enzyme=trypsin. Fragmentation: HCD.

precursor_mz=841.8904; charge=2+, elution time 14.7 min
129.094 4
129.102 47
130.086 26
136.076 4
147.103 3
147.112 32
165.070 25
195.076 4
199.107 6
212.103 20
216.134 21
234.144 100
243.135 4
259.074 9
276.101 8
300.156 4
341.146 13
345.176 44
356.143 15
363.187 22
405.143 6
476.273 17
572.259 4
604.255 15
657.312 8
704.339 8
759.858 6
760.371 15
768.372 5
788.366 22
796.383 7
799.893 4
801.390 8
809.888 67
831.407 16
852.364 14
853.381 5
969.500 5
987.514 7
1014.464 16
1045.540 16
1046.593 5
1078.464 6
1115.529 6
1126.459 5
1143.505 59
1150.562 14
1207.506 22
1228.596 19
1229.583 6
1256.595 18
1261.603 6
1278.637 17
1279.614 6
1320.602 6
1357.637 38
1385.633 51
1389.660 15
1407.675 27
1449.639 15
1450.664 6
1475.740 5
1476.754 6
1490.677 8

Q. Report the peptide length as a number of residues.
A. The peptide is 13 residues long.

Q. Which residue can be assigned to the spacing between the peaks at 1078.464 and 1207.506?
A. gap=129.042; residue=glutamate (E); residue mass=129.043

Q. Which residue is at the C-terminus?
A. K (lysine).

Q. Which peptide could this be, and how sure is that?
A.
1) M[+15.9949]QEQYRPEEIESK: 99%

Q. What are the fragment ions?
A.
129.102 → y1-H2O
130.086 → y1-NH3
136.076 → Y immonium
147.112 → y1
212.103 → b2-CH4SO
216.134 → y2-H2O
234.144 → y2
243.135 → int(EI)
259.074 → b2-NH3
276.101 → b2
341.146 → b3-CH4SO
345.176 → y3-H2O
356.143 → int(PEE)
363.187 → y3
405.143 → b3
476.273 → y4
604.255 → b9^2
704.339 → y11^2
759.858 → y12-NH3^2
768.372 → y12^2
788.366 → b6-CH4SO
809.888 → precursor-CH4SO^2
831.407 → y7
852.364 → b6
969.500 → y8-H2O
987.514 → y8
1014.464 → b8-CH4SO
1078.464 → b8
1143.505 → b9-CH4SO
1150.562 → y9
1207.506 → b9
1256.595 → b10-CH4SO
1261.603 → y10-NH3
1278.637 → y10
1320.602 → b10
1385.633 → b11-CH4SO
1389.660 → y11-H2O
1407.675 → y11
1449.639 → b11